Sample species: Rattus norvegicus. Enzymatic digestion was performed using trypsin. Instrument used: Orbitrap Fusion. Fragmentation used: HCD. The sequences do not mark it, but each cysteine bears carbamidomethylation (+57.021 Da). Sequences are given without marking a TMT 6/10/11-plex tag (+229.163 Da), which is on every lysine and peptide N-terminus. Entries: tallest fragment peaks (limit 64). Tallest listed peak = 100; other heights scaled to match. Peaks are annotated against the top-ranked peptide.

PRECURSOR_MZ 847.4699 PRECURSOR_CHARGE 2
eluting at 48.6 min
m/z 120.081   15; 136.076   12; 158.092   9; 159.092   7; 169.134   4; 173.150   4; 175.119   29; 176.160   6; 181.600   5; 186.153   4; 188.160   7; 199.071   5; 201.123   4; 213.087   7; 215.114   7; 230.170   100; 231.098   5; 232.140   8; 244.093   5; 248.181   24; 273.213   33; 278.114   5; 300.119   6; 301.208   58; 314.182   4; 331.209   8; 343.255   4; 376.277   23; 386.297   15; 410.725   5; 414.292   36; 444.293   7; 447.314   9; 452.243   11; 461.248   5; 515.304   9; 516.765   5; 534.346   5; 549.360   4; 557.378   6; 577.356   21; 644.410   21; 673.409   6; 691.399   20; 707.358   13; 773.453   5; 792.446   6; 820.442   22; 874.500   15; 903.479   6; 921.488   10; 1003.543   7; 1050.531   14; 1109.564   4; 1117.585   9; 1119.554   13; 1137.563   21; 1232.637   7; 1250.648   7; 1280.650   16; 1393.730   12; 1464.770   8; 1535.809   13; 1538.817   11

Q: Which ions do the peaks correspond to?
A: 175.119 y1, 232.140 y2, 331.209 y3, 444.293 y4, 557.378 y5, 644.410 y6, 773.453 y7, 874.500 y8, 1003.543 y9, 1117.585 y10, 1280.650 y11, 1393.730 y12, 301.208 b1, 414.292 b2, 577.356 b3, 691.399 b4, 820.442 b5, 921.488 b6, 1050.531 b7, 1137.563 b8, 1250.648 b9, 158.092 y1-NH3, 215.114 y2-NH3, 314.182 y3-NH3, 903.479 b6-H2O, 1119.554 b8-H2O, 1232.637 b9-H2O, 273.213 a1, 386.297 a2, 549.360 a3, 792.446 a5, 1109.564 a8, 201.123 internal SL, 213.087 internal ET-H2O, 231.098 internal ET, 244.093 internal NE, 278.114 internal YN, 136.076 Y immonium, 230.170 cleaved tag

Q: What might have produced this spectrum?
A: ALYNETESLLVGR [99%]